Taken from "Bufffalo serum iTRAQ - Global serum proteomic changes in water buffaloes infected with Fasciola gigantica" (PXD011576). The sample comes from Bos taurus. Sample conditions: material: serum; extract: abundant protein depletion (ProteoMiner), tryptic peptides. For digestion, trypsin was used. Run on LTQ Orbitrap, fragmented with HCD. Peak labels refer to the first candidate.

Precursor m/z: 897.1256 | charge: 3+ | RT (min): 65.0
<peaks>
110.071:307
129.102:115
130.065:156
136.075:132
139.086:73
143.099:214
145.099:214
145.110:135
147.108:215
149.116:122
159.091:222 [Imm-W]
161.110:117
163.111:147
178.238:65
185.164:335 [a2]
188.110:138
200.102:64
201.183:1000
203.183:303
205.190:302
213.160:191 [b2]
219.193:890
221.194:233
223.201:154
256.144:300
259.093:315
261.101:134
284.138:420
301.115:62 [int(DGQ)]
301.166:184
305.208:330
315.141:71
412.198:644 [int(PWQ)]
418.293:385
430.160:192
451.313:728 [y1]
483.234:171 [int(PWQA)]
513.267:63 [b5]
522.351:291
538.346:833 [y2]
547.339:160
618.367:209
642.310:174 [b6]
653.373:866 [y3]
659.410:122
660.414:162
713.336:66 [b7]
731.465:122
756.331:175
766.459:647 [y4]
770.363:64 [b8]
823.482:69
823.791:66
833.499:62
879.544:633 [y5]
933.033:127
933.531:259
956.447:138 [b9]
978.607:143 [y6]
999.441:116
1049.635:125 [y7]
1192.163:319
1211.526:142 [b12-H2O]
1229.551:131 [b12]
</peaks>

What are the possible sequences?
1) IVDGQEAGWGESPWQAVLLDSK[iTRAQ8plex]: 99%

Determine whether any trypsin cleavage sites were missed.
No missed sites.

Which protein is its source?
Vitamin K-dependent protein C (PROC, P00745), residues 211 to 232.

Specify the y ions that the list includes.
y1, y2, y3, y4, y5, y6 and y7.